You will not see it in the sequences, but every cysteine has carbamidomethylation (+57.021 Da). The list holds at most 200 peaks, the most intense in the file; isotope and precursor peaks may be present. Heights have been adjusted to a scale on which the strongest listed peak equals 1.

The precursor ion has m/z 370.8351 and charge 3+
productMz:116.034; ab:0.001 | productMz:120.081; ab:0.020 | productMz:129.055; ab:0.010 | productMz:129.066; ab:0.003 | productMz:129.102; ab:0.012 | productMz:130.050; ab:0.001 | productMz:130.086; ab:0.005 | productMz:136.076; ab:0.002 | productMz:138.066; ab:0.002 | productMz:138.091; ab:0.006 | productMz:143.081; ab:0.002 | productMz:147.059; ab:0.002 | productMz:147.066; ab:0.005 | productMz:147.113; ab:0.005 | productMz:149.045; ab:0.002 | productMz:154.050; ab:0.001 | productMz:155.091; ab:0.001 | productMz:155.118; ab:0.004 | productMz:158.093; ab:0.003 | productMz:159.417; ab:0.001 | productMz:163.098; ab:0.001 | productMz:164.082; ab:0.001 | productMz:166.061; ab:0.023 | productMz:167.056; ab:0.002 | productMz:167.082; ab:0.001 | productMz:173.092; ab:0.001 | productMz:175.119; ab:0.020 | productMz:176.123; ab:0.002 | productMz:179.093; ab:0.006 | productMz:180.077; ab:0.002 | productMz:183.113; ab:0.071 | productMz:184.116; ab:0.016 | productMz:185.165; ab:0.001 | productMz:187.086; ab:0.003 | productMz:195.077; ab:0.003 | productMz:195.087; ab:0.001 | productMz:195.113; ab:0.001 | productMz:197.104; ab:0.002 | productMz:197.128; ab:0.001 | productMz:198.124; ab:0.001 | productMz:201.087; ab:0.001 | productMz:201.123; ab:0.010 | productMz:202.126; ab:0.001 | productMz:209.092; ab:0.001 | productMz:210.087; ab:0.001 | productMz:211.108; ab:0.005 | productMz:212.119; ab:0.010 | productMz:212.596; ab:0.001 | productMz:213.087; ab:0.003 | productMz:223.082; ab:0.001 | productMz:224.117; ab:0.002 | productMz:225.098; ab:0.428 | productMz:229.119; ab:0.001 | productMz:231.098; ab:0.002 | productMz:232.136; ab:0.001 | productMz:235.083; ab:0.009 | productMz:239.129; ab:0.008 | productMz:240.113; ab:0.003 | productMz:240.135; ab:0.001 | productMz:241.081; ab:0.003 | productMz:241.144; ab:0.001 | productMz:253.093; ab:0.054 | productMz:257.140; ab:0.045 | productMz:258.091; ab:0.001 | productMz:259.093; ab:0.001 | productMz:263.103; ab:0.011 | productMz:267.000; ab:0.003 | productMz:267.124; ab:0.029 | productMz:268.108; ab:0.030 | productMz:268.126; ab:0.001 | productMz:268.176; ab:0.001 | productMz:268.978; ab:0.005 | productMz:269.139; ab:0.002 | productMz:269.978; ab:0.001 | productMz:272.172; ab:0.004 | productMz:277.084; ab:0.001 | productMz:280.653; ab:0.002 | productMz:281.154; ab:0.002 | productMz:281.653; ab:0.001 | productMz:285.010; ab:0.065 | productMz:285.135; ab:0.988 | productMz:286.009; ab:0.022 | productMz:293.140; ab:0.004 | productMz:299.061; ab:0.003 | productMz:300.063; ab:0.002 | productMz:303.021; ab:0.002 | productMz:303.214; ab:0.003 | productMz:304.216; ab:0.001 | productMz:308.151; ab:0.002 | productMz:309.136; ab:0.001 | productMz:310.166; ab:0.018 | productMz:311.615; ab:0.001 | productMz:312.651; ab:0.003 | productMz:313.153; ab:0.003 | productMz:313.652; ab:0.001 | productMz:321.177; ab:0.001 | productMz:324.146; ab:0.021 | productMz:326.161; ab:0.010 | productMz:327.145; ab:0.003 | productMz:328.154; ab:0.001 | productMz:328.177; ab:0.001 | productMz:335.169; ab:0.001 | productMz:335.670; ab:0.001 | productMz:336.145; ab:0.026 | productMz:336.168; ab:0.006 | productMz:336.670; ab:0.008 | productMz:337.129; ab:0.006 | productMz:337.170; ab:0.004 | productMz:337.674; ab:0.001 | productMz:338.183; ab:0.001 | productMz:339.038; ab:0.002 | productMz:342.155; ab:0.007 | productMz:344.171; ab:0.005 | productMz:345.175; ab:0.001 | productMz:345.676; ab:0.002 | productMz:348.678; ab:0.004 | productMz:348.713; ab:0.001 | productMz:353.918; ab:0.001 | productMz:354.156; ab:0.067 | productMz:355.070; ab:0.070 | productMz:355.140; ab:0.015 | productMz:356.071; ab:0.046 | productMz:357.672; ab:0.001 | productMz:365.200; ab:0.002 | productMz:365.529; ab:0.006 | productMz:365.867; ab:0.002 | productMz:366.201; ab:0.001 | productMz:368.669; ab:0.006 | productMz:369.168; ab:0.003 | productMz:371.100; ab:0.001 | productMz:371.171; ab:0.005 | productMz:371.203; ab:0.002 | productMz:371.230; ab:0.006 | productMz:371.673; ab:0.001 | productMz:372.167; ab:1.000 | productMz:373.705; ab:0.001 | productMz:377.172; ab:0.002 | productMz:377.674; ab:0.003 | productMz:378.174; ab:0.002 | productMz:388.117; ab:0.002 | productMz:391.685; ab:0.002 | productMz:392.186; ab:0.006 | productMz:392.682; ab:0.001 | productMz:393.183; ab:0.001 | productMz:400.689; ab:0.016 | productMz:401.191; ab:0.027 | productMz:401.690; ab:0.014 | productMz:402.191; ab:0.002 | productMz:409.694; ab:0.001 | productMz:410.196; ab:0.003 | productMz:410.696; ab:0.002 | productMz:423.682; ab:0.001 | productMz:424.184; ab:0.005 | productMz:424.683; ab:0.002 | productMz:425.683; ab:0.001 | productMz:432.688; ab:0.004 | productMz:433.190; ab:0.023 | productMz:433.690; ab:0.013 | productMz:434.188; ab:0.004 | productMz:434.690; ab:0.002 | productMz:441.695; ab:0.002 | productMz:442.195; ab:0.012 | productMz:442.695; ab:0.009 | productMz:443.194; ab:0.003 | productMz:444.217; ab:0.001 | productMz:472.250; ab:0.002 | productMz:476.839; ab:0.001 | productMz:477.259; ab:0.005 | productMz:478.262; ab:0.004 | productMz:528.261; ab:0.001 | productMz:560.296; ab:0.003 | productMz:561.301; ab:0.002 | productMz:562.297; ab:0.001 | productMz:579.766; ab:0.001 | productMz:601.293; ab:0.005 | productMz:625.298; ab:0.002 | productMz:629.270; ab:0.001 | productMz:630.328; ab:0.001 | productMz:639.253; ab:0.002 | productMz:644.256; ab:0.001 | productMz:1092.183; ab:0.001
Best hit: unidentified
Measured neutral mass: 1109.483 Da

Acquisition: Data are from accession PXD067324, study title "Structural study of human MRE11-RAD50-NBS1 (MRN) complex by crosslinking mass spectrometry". Biological source: Homo sapiens. Experimental condition: material: purified recombinant MRN complex with ATM and DNA; strain: Expi293F (expression host); treatment: BS3 crosslinking with 80 bp dsDNA, ATP and ATM; extract: in-gel trypsin digest. Protease: trypsin. Mass spectrometer used: Orbitrap Exploris 480. Fragments with a clear isotope pattern were recalculated as singly charged ions.